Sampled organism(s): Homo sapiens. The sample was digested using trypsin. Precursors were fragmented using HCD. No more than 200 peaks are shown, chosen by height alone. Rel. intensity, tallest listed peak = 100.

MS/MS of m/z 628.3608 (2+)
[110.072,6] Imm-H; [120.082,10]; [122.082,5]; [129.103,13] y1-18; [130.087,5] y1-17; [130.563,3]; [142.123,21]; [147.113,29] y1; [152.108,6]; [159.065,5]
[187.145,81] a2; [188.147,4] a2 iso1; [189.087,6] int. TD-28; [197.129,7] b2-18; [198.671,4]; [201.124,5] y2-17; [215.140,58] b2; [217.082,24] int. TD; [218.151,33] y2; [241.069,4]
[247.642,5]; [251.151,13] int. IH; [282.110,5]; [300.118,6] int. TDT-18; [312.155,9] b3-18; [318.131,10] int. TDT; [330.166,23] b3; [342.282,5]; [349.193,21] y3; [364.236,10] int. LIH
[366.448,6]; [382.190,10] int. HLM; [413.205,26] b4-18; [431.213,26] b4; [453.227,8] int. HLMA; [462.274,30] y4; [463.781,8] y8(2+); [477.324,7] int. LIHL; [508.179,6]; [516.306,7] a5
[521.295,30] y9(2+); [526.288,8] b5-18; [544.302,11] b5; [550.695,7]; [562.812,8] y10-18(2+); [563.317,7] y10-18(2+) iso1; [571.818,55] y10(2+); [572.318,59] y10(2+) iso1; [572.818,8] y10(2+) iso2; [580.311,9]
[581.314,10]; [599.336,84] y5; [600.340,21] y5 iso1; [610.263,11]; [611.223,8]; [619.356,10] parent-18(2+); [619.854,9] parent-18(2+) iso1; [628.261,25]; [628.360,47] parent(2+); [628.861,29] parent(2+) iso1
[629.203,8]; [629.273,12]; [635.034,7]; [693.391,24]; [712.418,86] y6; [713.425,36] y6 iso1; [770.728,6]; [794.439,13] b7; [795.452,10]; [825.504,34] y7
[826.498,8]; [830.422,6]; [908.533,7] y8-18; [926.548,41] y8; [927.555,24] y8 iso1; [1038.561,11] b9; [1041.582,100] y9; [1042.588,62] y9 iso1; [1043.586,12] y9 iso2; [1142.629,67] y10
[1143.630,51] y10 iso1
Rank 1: ITDTLIHLMAK
Confidence: 99%
Molecular formula: C56H98N14O16S
Theoretical neutral mass: 1254.7006 Da
Backbone bonds with an ion: 10 of 10
From protein: Estrogen receptor (ESR1, P03372)
Location: 482-492